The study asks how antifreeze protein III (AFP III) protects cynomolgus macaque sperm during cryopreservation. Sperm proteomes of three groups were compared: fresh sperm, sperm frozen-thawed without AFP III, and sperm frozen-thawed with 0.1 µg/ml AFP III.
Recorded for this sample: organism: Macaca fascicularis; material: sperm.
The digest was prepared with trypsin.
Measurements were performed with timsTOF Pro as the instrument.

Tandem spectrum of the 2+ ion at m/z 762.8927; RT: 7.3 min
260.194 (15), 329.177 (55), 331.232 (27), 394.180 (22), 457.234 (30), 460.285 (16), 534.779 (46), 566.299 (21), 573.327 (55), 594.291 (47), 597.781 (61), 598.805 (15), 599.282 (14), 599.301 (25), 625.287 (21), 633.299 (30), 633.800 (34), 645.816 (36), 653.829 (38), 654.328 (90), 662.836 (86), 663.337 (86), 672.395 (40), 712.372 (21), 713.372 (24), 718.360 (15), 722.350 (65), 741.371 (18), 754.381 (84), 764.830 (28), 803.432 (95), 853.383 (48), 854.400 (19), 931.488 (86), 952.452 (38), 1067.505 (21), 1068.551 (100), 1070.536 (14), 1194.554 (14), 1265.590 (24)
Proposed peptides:
* TVQQHQMVNQALK - 99%
Formula: C64H109N21O20S | Share of listed intensity explained: 82% | Cleavages seen: 10 of 12 | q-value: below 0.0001 | Neutral mass: 1523.771 Da | Residues whose order the peaks leave open: N9-Q10, L12-K13
Peak labels: y(2) +LK (260.19) | y(3) +A (331.23) | y(5) +NQ (573.33) | y(6) +V (672.40) | y(7) +M (803.43) | y(8) +Q (931.49) | y(9) +H (1068.55) | y(9)^2 (534.78) | y(10)^2 +Q (598.81) | y(11)^2 +Q (662.84) | y(12)^2 +V (712.37) | b(3) +TVQ (329.18) | b(4) +Q (457.23) | b(5) +H (594.29) | b(6) +Q (722.35) | b(7) +M (853.38) | b(8) +V (952.45) | b(10) +NQ (1194.55) | b(10)^2 (597.78) | b(11) +A (1265.59) | b(11)^2 (633.30) | y(11)-17^2 (654.33) | a(5) (566.30) | p-17^2 (754.38) | int. QQH (394.18) | b(11)^2 iso1 (633.80) | y(11)^2 iso1 (663.34)